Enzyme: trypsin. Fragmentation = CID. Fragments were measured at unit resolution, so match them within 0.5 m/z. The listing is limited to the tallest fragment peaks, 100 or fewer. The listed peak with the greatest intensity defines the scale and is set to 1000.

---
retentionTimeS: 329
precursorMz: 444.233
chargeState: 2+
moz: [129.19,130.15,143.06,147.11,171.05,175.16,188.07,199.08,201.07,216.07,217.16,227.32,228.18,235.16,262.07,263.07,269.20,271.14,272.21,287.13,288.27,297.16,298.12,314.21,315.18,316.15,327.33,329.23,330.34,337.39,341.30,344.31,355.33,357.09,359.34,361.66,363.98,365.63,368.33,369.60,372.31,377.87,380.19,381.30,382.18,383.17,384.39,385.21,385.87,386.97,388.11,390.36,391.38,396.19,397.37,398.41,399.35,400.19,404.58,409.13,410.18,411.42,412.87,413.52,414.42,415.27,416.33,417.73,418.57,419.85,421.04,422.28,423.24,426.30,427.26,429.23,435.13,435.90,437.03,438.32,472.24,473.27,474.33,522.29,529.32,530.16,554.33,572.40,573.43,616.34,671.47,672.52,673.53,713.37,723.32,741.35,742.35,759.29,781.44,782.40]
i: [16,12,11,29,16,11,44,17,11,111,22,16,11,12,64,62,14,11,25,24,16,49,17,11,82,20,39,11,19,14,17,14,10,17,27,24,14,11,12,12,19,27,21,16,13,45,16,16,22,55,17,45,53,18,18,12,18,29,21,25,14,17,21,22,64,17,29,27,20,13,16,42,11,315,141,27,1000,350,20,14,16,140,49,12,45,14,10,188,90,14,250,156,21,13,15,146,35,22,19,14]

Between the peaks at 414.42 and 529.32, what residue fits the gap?
Gap 114.90: aspartate (D), residue mass 115.03.

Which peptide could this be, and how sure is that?
KSPTDPSR
Probability: 99%

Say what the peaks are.
| m/z | ion |
|---|---|
| 188.07 | a2 |
| 216.07 | b2 |
| 359.34 | y3 |
| 414.42 | b4 |
| 415.27 | b4 13C |
| 435.13 | parent-H2O++ |
| 529.32 | b5 |
| 530.16 | b5 13C |
| 741.35 | y7-H2O |
| 759.29 | y7 |

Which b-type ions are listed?
b2, b4 and b5.

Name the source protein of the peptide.
Gamma-enolase (ENO2, P09104), residues 262 to 269.

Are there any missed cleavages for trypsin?
1 missed: after K1.